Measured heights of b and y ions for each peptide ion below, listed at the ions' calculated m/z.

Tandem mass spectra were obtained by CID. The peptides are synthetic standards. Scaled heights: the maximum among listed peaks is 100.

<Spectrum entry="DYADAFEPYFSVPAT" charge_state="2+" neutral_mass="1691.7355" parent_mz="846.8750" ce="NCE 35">
<mz>279.0975 288.1554 350.1347 387.2238 465.1616 474.2558 536.1987 621.3243 683.2672 784.3876 812.3098 881.4404 1010.4829 1072.4258 1157.5514 1219.4943 1228.5885 1306.5262 1343.6154 1405.5947</mz>
<intensity>1 34 2 3 4 4 8 5 53 4 94 96 65 8 8 14 4 5 4 100</intensity>
<ion>"b2+" "y3+" "b3+" "y4+" "b4+" "y5+" "b5+" "y6+" "b6+" "y7+" "b7+" "y8+" "y9+" "b9+" "y10+" "b10+" "y11+" "b11+" "y12+" "b12+"</ion>
</Spectrum>

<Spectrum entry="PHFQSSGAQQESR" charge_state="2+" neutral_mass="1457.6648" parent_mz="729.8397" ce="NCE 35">
<mz>235.1190 262.1510 382.1874 391.1936 510.2459 519.2521 597.2780 612.7838 647.3107 681.3133 684.3100 718.3478 741.3315 775.3693 812.3686 862.4013 940.4272 949.4333 1068.4857 1077.4919 1197.5283 1224.5603 1284.5603</mz>
<intensity>36 6 13 6 8 8 6 3 7 60 6 5 2 20 10 22 8 43 5 38 10 100 5</intensity>
<ion>"b2+" "y2+" "b3+" "y3+" "b4+" "y4+" "b5+" "y11++" "y5+" "y12++" "b6+" "y6+" "b7+" "y7+" "b8+" "y8+" "b9+" "y9+" "b10+" "y10+" "b11+" "y11+" "b12+"</ion>
</Spectrum>

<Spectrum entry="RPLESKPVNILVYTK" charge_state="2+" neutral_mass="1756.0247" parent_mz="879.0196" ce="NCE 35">
<mz>254.1611 367.2452 411.2238 425.7553 454.2716 496.2878 510.2922 511.2931 567.8351 583.3198 587.8633 623.3763 624.3771 631.3793 673.9114 711.4148 736.4603 755.4431 800.9691 805.9669 808.4676 850.5033 907.5359 1021.5789 1046.6245 1134.6630 1174.7194 1247.7471 1261.7515 1346.8154 1390.7941 1503.8781 1509.8788 1600.9309 1610.9265</mz>
<intensity>2 3 38 1 2 19 21 5 12 10 1 17 16 1 31 33 6 28 9 31 2 10 17 15 23 25 5 45 15 100 3 3 21 9 2</intensity>
<ion>"b2+" "b3+" "y3+" "y7++" "b8++" "b4+" "y4+" "b9++" "b10++" "b5+" "y10++" "y5+" "b11++" "y11++" "b12++" "b6+" "y6+" "b13++" "y14++" "b14++" "b7+" "y7+" "b8+" "b9+" "y9+" "b10+" "y10+" "b11+" "y11+" "b12+" "y12+" "y13+" "b13+" "y14+" "b14+"</ion>
</Spectrum>

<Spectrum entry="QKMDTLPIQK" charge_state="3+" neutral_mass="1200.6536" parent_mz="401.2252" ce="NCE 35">
<mz>129.0840 147.1128 243.1577 299.6998 350.2236 359.1836 388.2013 464.2520 485.3082 503.2282 528.2813 537.3048 598.3923 604.2759 699.4399 717.3600</mz>
<intensity>2 2 51 3 49 51 5 1 100 2 3 1 2 4 4 9</intensity>
<ion>"b2++" "y1+" "y4++" "y5++" "y6++" "b6++" "b3+" "b8++" "y4+" "b4+" "b9++" "y9++" "y5+" "b5+" "y6+" "b6+"</ion>
</Spectrum>

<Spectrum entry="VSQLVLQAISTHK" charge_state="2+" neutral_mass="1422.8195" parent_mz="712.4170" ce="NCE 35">
<mz>284.1717 315.1663 385.2194 428.2504 472.2514 498.7955 527.3188 555.3375 585.3355 619.3668 639.3643 640.4028 656.3726 662.8828 768.4614 784.4312 839.4985 897.5153 952.5826 996.5837 1039.6146 1109.6677 1237.7263 1277.7212</mz>
<intensity>5 9 9 19 50 2 21 6 21 17 3 12 32 21 13 38 21 100 26 50 5 17 1 6</intensity>
<ion>"y2+" "b3+" "y3+" "b4+" "y4+" "y9++" "b5+" "y10++" "y5+" "y11++" "b12++" "b6+" "y6+" "y12++" "b7+" "y7+" "b8+" "y8+" "b9+" "y9+" "b10+" "y10+" "y11+" "b12+"</ion>
</Spectrum>

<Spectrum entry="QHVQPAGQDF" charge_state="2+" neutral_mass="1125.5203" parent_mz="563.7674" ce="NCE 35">
<mz>166.0863 266.1248 281.1132 359.6852 365.1932 409.1718 423.7145 466.1932 481.2279 493.2518 499.7382 537.2303 590.3045 634.2831 661.3416 718.3631 762.3417 846.4217 861.4101 961.4486</mz>
<intensity>3 3 22 1 9 4 8 11 47 80 5 5 1 100 20 5 7 27 3 7</intensity>
<ion>"y1+" "b2+" "y2+" "b7++" "b3+" "y3+" "b8++" "y4+" "b9++" "b4+" "y9++" "y5+" "b5+" "y6+" "b6+" "b7+" "y7+" "b8+" "y8+" "b9+"</ion>
</Spectrum>

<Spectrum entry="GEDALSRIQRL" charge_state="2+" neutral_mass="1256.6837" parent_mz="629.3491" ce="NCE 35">
<mz>302.0983 373.1354 416.2616 478.8036 529.3456 536.3171 563.8018 573.2515 729.3526 842.4366 970.4952</mz>
<intensity>2 2 2 53 4 27 9 100 2 2 3</intensity>
<ion>"b3+" "b4+" "y3+" "y8++" "y4+" "y9++" "b10++" "b6+" "b7+" "b8+" "b9+"</ion>
</Spectrum>

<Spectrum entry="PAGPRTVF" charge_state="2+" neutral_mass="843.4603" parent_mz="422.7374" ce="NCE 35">
<mz>166.0863 169.0972 226.1186 240.1399 265.1547 290.6637 338.6925 340.1979 374.2110 479.2725 580.3202 619.3562 676.3777 679.3886 747.4148</mz>
<intensity>23 26 8 3 2 5 2 69 1 3 5 15 100 42 39</intensity>
<ion>"y1+" "b2+" "b3+" "b5++" "y2+" "b6++" "y6++" "b7++" "y7++" "b5+" "b6+" "y5+" "y6+" "b7+" "y7+"</ion>
</Spectrum>

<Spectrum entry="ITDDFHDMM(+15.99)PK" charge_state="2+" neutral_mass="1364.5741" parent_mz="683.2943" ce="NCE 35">
<mz>215.1390 244.1656 330.1660 387.6673 391.2010 445.1929 461.2015 518.7150 522.2415 561.7151 576.2285 592.2613 610.2416 626.7523 637.2684 729.3203 774.3273 844.3472 921.3958 975.3876 1036.4226 1122.4231 1151.4496 1219.4758 1252.4973</mz>
<intensity>7 21 2 5 14 19 16 28 58 7 100 12 16 91 56 28 56 49 35 14 14 30 30 2 5</intensity>
<ion>"b2+" "y2+" "b3+" "y6++" "y3+" "b4+" "y7++" "y8++" "y4+" "b9++" "y9++" "b5+" "b10++" "y10++" "y5+" "b6+" "y6+" "b7+" "y7+" "b8+" "y8+" "b9+" "y9+" "b10+" "y10+"</ion>
</Spectrum>

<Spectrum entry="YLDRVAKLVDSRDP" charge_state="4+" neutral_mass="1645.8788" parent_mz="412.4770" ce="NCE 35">
<mz>274.6450 277.1547 310.5065 344.6667 353.5501 367.2084 387.1987 392.1816 401.2087 419.2421 457.5844 474.2307 480.2873 495.2791 500.7747 511.2791 589.2576 688.3260</mz>
<intensity>1 4 2 3 1 2 1 6 4 6 100 6 2 97 3 10 5 2</intensity>
<ion>"b4++" "b2+" "y8+++" "y6++" "b9+++" "y10+++" "y3+" "b3+" "y7++" "y11+++" "y12+++" "y4+" "b8++" "y13+++" "y9++" "b13+++" "y5+" "y6+"</ion>
</Spectrum>